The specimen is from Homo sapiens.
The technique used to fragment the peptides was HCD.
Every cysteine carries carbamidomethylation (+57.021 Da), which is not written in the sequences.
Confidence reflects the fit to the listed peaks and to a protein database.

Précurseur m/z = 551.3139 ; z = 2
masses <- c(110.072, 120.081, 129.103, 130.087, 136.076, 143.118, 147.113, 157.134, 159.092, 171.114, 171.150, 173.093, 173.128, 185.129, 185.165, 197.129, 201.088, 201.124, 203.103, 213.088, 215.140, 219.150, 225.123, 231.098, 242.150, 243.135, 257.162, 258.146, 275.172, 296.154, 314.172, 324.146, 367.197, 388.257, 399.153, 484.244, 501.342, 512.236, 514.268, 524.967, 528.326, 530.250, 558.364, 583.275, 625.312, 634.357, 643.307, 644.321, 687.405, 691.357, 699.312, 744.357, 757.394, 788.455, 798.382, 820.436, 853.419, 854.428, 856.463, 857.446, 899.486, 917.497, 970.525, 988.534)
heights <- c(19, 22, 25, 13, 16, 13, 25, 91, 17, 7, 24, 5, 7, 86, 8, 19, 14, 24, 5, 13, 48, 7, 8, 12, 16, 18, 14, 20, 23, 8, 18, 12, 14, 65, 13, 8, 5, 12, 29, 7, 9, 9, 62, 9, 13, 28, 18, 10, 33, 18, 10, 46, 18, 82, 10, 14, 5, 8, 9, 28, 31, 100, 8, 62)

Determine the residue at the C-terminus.
Lysine, i.e. K.

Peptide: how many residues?
Residues: 10.

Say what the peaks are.
ion	m/z
y(1)-H2O+	129.103
y(1)-NH3+	130.087
int GI-CO	143.118
y(1)+	147.113
a(2)+	157.134
int GI	171.114
int AE-CO	173.093
b(2)+	185.129
int AE	201.088
int ET-CO	203.103
int ET-H2O	213.088
int ET	231.098
int LQ	242.150
y(2)-H2O+	257.162
y(2)-NH3+	258.146
y(2)+	275.172
b(3)+	314.172
y(3)+	388.257
y(4)+	501.342
y(5)+	558.364
b(6)-H2O+	583.275
y(6)+	687.405
y(7)+	788.455
y(8)-H2O+	899.486
y(8)+	917.497
y(9)-H2O+	970.525
y(9)+	988.534

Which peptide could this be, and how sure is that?
LAETEGILQK
Confidence: firm

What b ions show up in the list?
b2 and b3.

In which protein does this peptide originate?
Kinectin (KTN1, Q86UP2), residues 1143 to 1152.

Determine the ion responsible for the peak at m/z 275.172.
The ion observed at m/z 275.172 is y(2)+. It represents the last 2 residues (QK), charge 1+.